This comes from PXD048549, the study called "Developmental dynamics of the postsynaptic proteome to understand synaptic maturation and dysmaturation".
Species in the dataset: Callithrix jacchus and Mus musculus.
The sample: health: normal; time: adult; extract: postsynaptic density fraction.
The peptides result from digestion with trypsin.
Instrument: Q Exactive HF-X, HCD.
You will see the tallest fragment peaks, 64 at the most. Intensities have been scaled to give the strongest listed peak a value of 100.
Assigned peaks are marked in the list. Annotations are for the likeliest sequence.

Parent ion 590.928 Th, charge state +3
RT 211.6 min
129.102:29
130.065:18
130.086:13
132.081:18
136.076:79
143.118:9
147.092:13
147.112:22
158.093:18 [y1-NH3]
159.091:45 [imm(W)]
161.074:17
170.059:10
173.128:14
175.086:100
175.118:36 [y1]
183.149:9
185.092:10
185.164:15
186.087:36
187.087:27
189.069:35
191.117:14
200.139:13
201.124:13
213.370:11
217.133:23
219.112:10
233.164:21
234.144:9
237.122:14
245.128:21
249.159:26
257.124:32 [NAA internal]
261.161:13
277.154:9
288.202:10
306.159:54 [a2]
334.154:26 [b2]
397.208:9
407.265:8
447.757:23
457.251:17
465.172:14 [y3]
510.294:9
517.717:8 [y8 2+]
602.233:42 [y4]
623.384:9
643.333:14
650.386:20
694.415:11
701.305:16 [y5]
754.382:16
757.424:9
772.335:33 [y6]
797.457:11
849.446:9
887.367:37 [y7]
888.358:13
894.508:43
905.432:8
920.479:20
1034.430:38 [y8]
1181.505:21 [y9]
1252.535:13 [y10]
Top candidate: FWNAAFFDAVHC[+58.0055]ER (99%)
PTMs: carboxymethylation on C12; Formula: C82H107N21O22S; Theoretical neutral mass: 1769.7620 Da; Matched intensity: 32%; Cleavages seen: 10 of 13; Observed mass: 1769.762 Da